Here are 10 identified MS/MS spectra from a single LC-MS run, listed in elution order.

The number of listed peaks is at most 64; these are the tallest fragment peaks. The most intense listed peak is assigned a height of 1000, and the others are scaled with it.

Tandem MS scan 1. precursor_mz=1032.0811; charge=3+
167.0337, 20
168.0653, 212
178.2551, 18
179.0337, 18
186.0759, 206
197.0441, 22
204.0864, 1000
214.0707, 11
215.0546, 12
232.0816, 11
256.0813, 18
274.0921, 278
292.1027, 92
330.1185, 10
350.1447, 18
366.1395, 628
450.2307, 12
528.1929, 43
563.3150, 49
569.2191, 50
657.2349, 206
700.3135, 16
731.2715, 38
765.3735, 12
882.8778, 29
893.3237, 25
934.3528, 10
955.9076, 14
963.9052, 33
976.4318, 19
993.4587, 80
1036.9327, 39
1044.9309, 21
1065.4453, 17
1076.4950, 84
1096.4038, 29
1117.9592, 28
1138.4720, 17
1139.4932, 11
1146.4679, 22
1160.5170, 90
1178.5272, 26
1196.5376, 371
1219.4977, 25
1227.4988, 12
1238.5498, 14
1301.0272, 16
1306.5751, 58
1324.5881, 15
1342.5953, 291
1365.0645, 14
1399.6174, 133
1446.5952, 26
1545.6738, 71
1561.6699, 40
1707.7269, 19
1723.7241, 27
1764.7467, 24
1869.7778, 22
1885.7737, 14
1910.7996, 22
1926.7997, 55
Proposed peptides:
* N(+2100.76)NSDISSTR (prob. 90%)
Modified residues: an N-glycan of composition HexNAc5Hex4Fuc1NeuAc1 on N1
Chemical formula: C118H196N20O75
Explained intensity: 78%
Cleavages seen: 3 of 8
Order not shown by the fragments: S3-D4, S6-R9
Assignments: 204.09 = oxonium HexNAc, 366.14 = oxonium HexHexNAc, 1196.54 = Y1, 1342.60 = Y1+Fuc, 274.09 = oxonium NeuAc-H2O, 168.07 = oxonium HexNAc-2H2O, 186.08 = oxonium HexNAc-H2O, 657.23 = oxonium HexHexNAcNeuAc, 1399.62 = Y2, 292.10 = oxonium NeuAc, 993.46 = Y0, 1545.67 = Y2+Fuc, 563.32 = y5, 528.19 = oxonium Hex2HexNAc, 1561.67 = Y3, 1723.72 = Y4, 700.31 = Y2^2, 1885.77 = Y5, 450.23 = y4, 765.37 = y7

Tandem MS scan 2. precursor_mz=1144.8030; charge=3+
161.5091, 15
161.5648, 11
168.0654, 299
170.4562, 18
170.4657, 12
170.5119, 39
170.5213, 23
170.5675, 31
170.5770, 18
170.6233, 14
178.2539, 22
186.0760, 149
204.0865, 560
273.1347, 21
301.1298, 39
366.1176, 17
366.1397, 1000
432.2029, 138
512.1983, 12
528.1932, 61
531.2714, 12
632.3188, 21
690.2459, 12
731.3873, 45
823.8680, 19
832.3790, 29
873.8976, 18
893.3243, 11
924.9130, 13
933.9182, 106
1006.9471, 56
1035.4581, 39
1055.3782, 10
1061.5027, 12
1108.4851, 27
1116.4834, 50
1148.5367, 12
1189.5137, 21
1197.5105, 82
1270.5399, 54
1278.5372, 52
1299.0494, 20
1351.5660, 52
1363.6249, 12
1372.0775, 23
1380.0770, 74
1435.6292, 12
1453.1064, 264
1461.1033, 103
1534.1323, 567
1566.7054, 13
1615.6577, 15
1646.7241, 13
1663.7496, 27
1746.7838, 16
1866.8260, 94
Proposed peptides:
* HYTN(+1768.64)SSQDVTVPC(+57.02)R (prob. 90%)
Modified residues: an N-glycan of composition HexNAc4Hex5Fuc1 on N4 and carbamidomethylation on C13
Chemical formula: C136H218N26O74S
Explained intensity: 66%
Cleavages seen: 7 of 13
Order not shown by the fragments: H1-Y2, T3-N4, S6-D8, P12-R14
Assignments: 366.14 = oxonium HexHexNAc, 204.09 = oxonium HexNAc, 168.07 = oxonium HexNAc-2H2O, 186.08 = oxonium HexNAc-H2O, 432.20 = y3, 933.92 = Y1^2, 1866.83 = Y1, 1197.51 = Y4^2, 528.19 = oxonium Hex2HexNAc, 1006.95 = Y1+Fuc^2, 1278.54 = Y5^2, 1116.48 = Y3^2, 731.39 = y6, 1035.46 = Y2^2, 301.13 = b2, 832.38 = Y0^2, 1663.75 = Y0, 1108.49 = Y2+Fuc^2, 273.13 = a2, 632.32 = y5, 531.27 = y4, 1148.54 = y10, 1061.50 = y9, 512.20 = oxonium HexHexNAcFuc, 1363.62 = y12

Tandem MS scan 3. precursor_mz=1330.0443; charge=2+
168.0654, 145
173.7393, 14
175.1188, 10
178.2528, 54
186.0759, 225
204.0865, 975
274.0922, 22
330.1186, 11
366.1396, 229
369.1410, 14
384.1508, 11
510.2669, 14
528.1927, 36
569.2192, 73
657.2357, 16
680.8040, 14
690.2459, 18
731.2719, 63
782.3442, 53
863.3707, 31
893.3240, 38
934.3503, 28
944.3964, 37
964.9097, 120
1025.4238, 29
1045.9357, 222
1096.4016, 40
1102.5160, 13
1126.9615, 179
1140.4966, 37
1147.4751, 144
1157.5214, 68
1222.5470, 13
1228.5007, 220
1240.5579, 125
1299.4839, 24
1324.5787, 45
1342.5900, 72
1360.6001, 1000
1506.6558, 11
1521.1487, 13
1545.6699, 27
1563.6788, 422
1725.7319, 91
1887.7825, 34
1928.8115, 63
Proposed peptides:
* EEQFNSTFR, glycosylated (about 1502 Da of glycan, composition uncertain) (prob. 90%)
Assignments: 1360.60 = Y1, 204.09 = oxonium HexNAc, 1563.68 = Y2, 366.14 = oxonium HexHexNAc, 186.08 = oxonium HexNAc-H2O, 168.07 = oxonium HexNAc-2H2O, 1725.73 = Y3, 1157.52 = Y0, 782.34 = Y2^2, 944.40 = Y4^2, 528.19 = oxonium Hex2HexNAc, 1887.78 = Y4, 863.37 = Y3^2, 1025.42 = Y5^2, 680.80 = Y1^2, 369.14 = b3-18, 510.27 = y4, 175.12 = y1

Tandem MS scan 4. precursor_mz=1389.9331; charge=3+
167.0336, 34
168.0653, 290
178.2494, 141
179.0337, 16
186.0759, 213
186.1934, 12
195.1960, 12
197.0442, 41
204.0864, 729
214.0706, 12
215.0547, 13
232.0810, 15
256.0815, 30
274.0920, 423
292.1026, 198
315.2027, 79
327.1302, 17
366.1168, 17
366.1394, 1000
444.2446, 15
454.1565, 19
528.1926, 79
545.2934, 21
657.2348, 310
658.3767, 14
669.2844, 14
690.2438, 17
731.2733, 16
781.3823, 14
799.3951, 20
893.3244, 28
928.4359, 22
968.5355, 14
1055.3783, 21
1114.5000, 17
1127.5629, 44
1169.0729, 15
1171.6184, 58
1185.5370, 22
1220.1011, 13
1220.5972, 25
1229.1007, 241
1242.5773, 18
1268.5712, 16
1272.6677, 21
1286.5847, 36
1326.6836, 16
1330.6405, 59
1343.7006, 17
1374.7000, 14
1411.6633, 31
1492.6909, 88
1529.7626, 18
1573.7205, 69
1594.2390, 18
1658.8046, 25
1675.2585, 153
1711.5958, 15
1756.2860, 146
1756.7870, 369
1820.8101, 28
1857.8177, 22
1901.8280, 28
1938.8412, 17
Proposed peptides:
* ADGTVNQIEGEATPVN(+1913.68)LTEPAK (prob. 90%)
Modified residues: an N-glycan of composition HexNAc4Hex5NeuAc1 on N16
Chemical formula: C168H275N31O90
Explained intensity: 74%
Cleavages seen: 9 of 21
Order not shown by the fragments: A1-I8, G10-E11, P14-N16, P20-K22
Assignments: 366.14 = oxonium HexHexNAc, 204.09 = oxonium HexNAc, 274.09 = oxonium NeuAc-H2O, 657.23 = oxonium HexHexNAcNeuAc, 168.07 = oxonium HexNAc-2H2O, 1229.10 = Y1^2, 186.08 = oxonium HexNAc-H2O, 292.10 = oxonium NeuAc, 1492.69 = Y4^2, 315.20 = y3, 528.19 = oxonium Hex2HexNAc, 1573.72 = Y5^2, 1330.64 = Y2^2, 1127.56 = Y0^2, 1286.58 = b13, 1411.66 = Y3^2, 928.44 = b9, 1185.54 = b12, 545.29 = y5, 799.40 = b8, 327.13 = b4-18, 1114.50 = b11, 1326.68 = y13, 1268.57 = b13-18, 444.24 = y4, 968.54 = y9, 658.38 = y6, 781.38 = b8-18, 669.28 = b7-17

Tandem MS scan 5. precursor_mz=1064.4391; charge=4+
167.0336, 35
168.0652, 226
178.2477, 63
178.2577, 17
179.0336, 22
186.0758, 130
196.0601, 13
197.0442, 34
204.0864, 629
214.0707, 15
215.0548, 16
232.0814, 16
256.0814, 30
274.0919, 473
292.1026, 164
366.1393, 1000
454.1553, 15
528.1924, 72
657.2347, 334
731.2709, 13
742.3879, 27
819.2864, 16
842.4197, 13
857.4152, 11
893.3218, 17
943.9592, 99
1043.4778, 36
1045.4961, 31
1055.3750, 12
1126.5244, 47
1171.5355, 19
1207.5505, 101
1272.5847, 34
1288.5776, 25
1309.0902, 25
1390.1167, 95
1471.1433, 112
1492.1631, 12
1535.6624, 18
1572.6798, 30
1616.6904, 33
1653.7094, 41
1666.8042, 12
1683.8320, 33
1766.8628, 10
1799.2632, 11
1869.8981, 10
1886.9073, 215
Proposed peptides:
* LAN(+2569.90)LTQGEDQYYLR at M+1 (prob. 90%)
Modified residues: an N-glycan of composition HexNAc5Hex6NeuAc2 on N3
Chemical formula: C172H273N27O96
Explained intensity: 83%
Cleavages seen: 5 of 13
Order not shown by the fragments: L1-L4, G7-E8, Q10-R14
Assignments: 366.14 = oxonium HexHexNAc, 204.09 = oxonium HexNAc, 274.09 = oxonium NeuAc-H2O, 657.23 = oxonium HexHexNAcNeuAc, 168.07 = oxonium HexNAc-2H2O, 1886.91 = Y1, 292.10 = oxonium NeuAc, 186.08 = oxonium HexNAc-H2O, 1207.55 = Y4^2, 943.96 = Y1^2, 528.19 = oxonium Hex2HexNAc, 1126.52 = Y3^2, 1043.48 = y8, 1272.58 = y10, 1683.83 = Y0, 1045.50 = Y2^2, 742.39 = y5, 1288.58 = Y5^2, 1171.54 = y9, 842.42 = Y0^2, 857.42 = y6

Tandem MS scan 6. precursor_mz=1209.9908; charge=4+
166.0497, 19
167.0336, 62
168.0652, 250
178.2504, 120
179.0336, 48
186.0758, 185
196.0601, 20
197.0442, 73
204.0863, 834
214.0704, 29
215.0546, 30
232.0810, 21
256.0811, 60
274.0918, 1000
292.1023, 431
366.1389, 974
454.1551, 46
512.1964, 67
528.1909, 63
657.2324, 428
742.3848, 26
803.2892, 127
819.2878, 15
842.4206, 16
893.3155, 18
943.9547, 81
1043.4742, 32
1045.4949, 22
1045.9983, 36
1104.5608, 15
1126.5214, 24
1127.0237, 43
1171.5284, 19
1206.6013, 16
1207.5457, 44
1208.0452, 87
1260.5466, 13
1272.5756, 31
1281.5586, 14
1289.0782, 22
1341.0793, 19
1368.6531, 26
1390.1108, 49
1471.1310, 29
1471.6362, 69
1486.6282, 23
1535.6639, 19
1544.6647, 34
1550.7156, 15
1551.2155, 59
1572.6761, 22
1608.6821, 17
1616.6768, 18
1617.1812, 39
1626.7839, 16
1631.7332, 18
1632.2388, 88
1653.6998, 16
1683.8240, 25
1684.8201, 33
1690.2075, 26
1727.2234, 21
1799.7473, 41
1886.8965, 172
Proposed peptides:
* LANLTQGEDQYYLR plus an N-glycan near 3153 Da; its composition is open (prob. 90%)
Assignments: 274.09 = oxonium NeuAc-H2O, 366.14 = oxonium HexHexNAc, 204.09 = oxonium HexNAc, 292.10 = oxonium NeuAc, 657.23 = oxonium HexHexNAcNeuAc, 168.07 = oxonium HexNAc-2H2O, 186.08 = oxonium HexNAc-H2O, 1886.90 = Y1, 1208.05 = Y4^2 13C, 943.95 = Y1^2, 512.20 = oxonium HexHexNAcFuc, 528.19 = oxonium Hex2HexNAc, 1207.55 = Y4^2, 1127.02 = Y3^2 13C, 1046.00 = Y2^2 13C, 1684.82 = Y0 13C, 1043.47 = y8, 1272.58 = y10, 1368.65 = y11-17, 742.38 = y5, 1683.82 = Y0, 1126.52 = Y3^2, 1045.49 = Y2^2, 1171.53 = y9, 842.42 = Y0^2

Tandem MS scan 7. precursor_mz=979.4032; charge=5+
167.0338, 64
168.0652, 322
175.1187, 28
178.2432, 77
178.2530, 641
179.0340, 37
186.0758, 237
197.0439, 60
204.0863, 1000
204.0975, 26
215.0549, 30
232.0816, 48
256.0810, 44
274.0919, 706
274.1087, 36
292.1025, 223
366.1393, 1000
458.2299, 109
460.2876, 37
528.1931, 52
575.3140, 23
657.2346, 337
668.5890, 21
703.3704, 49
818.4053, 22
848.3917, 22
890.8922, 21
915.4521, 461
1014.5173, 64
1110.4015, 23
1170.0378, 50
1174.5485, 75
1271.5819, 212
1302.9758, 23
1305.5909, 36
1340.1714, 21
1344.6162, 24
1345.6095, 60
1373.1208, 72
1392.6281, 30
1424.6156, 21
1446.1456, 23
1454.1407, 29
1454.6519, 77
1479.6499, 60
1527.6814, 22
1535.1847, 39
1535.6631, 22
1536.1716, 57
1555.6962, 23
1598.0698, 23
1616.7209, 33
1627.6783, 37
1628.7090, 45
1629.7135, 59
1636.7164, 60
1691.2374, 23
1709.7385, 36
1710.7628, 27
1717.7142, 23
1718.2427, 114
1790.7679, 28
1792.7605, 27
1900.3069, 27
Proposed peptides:
* GLTFQQN(+2553.91)ASSMC(+57.02)VPDQDTAIR (prob. 90%)
Modified residues: an N-glycan of composition HexNAc5Hex5Fuc1NeuAc2 on N7 and carbamidomethylation on C12
Chemical formula: C194H314N36O105S2
Explained intensity: 74%
Cleavages seen: 11 of 20
Order not shown by the fragments: G1-A8, T18-I20
Assignments: 204.09 = oxonium HexNAc, 366.14 = oxonium HexHexNAc, 274.09 = oxonium NeuAc-H2O, 915.45 = y8, 657.23 = oxonium HexHexNAcNeuAc, 168.07 = oxonium HexNAc-2H2O, 186.08 = oxonium HexNAc-H2O, 292.10 = oxonium NeuAc, 1271.58 = Y1^2, 458.23 = y8^2, 1454.65 = Y3^2 13C, 1174.55 = y10, 1373.12 = Y2^2, 1014.52 = y9, 1479.65 = y13, 1636.72 = b15, 528.19 = oxonium Hex2HexNAc, 1170.04 = Y0^2, 703.37 = y6, 1535.18 = Y4^2, 460.29 = y4, 1305.59 = y11, 1392.63 = y12, 1454.14 = Y3^2, 175.12 = y1, 1344.62 = Y1+Fuc^2, 1446.15 = Y2+Fuc^2, 575.31 = y5, 818.41 = y7, 1424.62 = b13

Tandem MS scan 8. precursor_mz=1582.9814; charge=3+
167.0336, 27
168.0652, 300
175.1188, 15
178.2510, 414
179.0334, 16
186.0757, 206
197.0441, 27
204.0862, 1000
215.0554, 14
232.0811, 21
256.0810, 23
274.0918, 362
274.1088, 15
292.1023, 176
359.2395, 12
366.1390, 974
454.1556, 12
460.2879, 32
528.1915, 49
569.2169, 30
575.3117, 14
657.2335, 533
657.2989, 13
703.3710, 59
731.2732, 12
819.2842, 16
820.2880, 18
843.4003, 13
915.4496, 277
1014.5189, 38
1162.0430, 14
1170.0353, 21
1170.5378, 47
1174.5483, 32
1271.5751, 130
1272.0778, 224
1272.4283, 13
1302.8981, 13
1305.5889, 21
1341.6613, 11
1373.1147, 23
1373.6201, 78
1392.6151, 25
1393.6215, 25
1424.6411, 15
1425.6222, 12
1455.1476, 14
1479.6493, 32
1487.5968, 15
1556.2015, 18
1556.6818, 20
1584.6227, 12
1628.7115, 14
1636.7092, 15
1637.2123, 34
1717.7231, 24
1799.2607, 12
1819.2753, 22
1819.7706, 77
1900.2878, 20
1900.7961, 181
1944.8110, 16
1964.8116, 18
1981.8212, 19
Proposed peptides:
* GLTFQQN(+2407.85)ASSMC(+57.02)VPDQDTAIR (prob. 90%)
Modified residues: an N-glycan of composition HexNAc5Hex5NeuAc2 on N7 and carbamidomethylation on C12
Chemical formula: C188H304N36O101S2
Explained intensity: 78%
Cleavages seen: 11 of 20
Order not shown by the fragments: G1-A8, P14-D15, A19-I20
Assignments: 204.09 = oxonium HexNAc, 366.14 = oxonium HexHexNAc, 657.23 = oxonium HexHexNAcNeuAc, 274.09 = oxonium NeuAc-H2O, 168.07 = oxonium HexNAc-2H2O, 915.45 = y8, 1272.08 = Y1^2 13C, 186.08 = oxonium HexNAc-H2O, 292.10 = oxonium NeuAc, 1271.58 = Y1^2, 703.37 = y6, 528.19 = oxonium Hex2HexNAc, 1170.54 = Y0^2 13C, 1014.52 = y9, 1174.55 = y10, 1479.65 = y13, 460.29 = y4, 1393.62 = y12 13C, 1392.62 = y12, 1373.11 = Y2^2, 1305.59 = y11, 1170.04 = Y0^2, 1636.71 = b15, 175.12 = y1, 1424.64 = b13, 575.31 = y5, 843.40 = b8-17, 359.24 = y3

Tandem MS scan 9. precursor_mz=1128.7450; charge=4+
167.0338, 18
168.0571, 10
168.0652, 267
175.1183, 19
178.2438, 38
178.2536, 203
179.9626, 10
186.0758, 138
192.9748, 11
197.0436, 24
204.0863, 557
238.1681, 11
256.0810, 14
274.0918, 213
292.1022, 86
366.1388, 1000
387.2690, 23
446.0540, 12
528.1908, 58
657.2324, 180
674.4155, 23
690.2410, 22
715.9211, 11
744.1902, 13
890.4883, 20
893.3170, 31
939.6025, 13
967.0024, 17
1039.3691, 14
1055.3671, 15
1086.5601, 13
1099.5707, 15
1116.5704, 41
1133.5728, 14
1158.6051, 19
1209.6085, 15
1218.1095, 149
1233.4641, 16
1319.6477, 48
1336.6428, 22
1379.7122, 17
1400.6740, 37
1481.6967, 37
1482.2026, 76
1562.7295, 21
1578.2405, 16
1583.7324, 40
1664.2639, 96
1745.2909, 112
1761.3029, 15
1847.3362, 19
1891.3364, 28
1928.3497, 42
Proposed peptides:
* LDAPTNLQFVN(+2278.81)ETDSTVLVR at M+1 (prob. 90%)
Modified residues: an N-glycan of composition HexNAc5Hex6NeuAc1 on N11
Chemical formula: C184H300N32O97
Explained intensity: 76%
Cleavages seen: 7 of 19
Order not shown by the fragments: L1-A3, P4-Q8, F9-V10, N11-E12, T13-D14, S15-V17, L18-V19
Assignments: 366.14 = oxonium HexHexNAc, 204.09 = oxonium HexNAc, 168.07 = oxonium HexNAc-2H2O, 274.09 = oxonium NeuAc-H2O, 657.23 = oxonium HexHexNAcNeuAc, 1218.11 = Y1^2, 186.08 = oxonium HexNAc-H2O, 292.10 = oxonium NeuAc, 1482.20 = Y4^2 13C, 528.19 = oxonium Hex2HexNAc, 1319.65 = Y2^2, 1481.70 = Y4^2, 1400.67 = Y3^2, 674.42 = y6, 387.27 = y3, 1562.73 = Y5^2, 890.49 = y8, 175.12 = y1, 1379.71 = y12, 967.00 = y17^2, 1099.57 = b10, 1133.57 = y10

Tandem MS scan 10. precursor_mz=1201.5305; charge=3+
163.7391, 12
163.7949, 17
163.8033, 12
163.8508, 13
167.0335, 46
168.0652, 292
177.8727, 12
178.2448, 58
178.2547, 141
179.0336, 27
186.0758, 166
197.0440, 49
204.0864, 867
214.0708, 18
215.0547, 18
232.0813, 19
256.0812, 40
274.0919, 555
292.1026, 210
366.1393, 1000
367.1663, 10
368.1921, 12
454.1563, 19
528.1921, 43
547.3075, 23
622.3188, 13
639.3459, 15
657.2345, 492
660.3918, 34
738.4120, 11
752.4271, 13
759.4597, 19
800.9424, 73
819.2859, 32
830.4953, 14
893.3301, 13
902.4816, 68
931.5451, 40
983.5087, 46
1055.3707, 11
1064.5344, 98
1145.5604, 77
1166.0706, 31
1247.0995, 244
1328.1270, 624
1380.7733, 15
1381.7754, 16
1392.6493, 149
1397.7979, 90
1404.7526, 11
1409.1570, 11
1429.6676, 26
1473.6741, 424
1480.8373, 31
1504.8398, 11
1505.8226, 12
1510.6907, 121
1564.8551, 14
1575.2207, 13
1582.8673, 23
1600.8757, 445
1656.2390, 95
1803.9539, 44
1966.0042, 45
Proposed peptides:
* VPGN(+2204.77)VTAVLGETLK (prob. 90%)
Modified residues: an N-glycan of composition HexNAc4Hex5NeuAc2 on N4
Chemical formula: C146H244N22O81
Explained intensity: 66%
Cleavages seen: 6 of 13
Order not shown by the fragments: V1-N4, G10-K14
Assignments: 366.14 = oxonium HexHexNAc, 204.09 = oxonium HexNAc, 274.09 = oxonium NeuAc-H2O, 657.23 = oxonium HexHexNAcNeuAc, 1600.88 = Y1, 168.07 = oxonium HexNAc-2H2O, 292.10 = oxonium NeuAc, 186.08 = oxonium HexNAc-H2O, 1064.53 = Y4^2, 1397.80 = Y0, 1145.56 = Y5^2, 800.94 = Y1^2, 902.48 = Y2^2, 983.51 = Y3^2, 1966.00 = Y3, 1803.95 = Y2, 528.19 = oxonium Hex2HexNAc, 931.55 = y9, 660.39 = y6, 547.31 = y5, 759.46 = y7, 639.35 = b7, 830.50 = y8, 622.32 = b7-17, 368.19 = b4, 738.41 = b8

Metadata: Organism: Homo sapiens. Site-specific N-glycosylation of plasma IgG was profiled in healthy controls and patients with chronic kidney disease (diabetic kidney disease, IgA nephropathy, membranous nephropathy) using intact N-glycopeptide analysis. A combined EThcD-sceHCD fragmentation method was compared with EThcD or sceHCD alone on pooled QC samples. The protease here was trypsin. Data were collected with HCD fragmentation on Orbitrap Fusion Lumos.